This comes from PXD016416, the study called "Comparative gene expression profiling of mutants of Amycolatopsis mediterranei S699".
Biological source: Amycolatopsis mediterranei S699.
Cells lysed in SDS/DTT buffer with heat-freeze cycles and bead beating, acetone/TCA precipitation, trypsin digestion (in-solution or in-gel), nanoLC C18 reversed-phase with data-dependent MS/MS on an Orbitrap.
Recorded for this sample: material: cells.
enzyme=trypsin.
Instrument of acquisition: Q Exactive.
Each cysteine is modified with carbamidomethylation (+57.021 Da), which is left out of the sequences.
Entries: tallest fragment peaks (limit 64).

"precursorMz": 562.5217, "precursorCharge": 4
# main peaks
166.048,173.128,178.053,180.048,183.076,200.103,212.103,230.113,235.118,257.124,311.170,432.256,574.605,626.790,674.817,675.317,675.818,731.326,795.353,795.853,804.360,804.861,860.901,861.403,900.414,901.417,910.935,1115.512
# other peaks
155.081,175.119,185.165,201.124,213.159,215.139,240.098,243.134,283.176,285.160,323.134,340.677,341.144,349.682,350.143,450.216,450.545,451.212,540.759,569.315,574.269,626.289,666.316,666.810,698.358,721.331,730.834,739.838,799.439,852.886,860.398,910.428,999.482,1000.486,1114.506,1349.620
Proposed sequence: AQGATVLEEPHDVSDEHGTVR
How sure: very high
Modified residues: none | Elemental formula: C93H147N29O36 | Monoisotopic mass: 2246.0564 Da | Precursor mass error: +0.6 ppm | Bonds covered: 12 of 20 | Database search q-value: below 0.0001 | Protein match: 4-hydroxyphenylpyruvate dioxygenase (RAM_41590, A0A9R0UDE8) | Residues: 132-152 | Organism: Amycolatopsis mediterranei | Precursor neutral mass: 2246.058 Da
Peak identities: {"175.119": "y1", "432.256": "y4", "569.315": "y5", "285.160": "y5^2+", "698.358": "y6", "349.682": "y6^2+", "900.414": "y8", "999.482": "y9", "1114.506": "y10", "626.289": "y11^2+", "674.817": "y12^2+", "450.216": "y12^3+", "860.398": "y15^2+", "200.103": "b2", "257.124": "b3", "340.677": "y6-H2O^2+", "901.417": "y16-NH3^2+", "183.076": "b2-NH3", "240.098": "b3-NH3", "212.103": "int(GAT-H2O)", "230.113": "int(GAT)", "350.143": "int(PHD)"}